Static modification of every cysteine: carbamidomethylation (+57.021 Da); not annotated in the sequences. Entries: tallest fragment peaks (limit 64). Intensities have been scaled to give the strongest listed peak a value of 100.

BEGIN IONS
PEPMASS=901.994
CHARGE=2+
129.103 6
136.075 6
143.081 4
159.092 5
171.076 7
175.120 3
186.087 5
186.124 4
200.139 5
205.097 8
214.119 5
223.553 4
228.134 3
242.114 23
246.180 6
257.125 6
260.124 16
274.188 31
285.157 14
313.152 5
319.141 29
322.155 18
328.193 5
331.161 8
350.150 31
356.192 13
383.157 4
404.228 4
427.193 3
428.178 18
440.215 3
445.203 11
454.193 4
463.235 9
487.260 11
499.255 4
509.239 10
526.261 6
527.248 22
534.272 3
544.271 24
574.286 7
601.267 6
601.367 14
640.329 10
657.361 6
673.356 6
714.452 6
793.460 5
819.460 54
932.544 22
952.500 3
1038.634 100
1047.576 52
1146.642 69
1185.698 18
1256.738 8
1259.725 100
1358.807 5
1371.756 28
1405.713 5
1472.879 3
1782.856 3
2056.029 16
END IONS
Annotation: 129.103 (y1-H2O+); 205.097 (b2+); 228.134 (internal-LGG); 246.180 (y2+); 285.157 (internal-GNI); 319.141 (b3+); 601.267 (b6-NH3+); 601.367 (y7+); 714.452 (y8+); 819.460 (y17-H2O++); 1038.634 (y11+); 1185.698 (y12+); 1256.738 (y13+); 1371.756 (y14+)
Possible peptides: {"FGNIDAFPNLLGGGLAVK": 0.99}
Formula: C84H131N21O23
Calculated monoisotopic mass: 1801.9727 Da
Share of listed intensity explained: 32%
Bond coverage: 9 of 17
Protein match: Heat shock protein Hsp20 (hsp20-4, A0A060HNB5)
Residues: 83-100
Protein's organism: Nitrososphaera viennensis
Stretches of unproven order: F1-G2, P8-L10, G12-A16, V17-K18

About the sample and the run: Derived from Nitrososphaera viennensis EN76. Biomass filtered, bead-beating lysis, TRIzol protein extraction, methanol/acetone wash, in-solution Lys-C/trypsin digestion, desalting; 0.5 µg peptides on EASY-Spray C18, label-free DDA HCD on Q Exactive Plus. Sample details: strain: EN76; material: cells; treatment: copper limitation (TETA chelator); time: 13 days; extract: TRIzol protein extract. Cleavage enzyme: trypsin. Instrument = Q Exactive Plus. Multiply charged fragments may be listed at their singly charged m/z, since the data were charge-deconvoluted.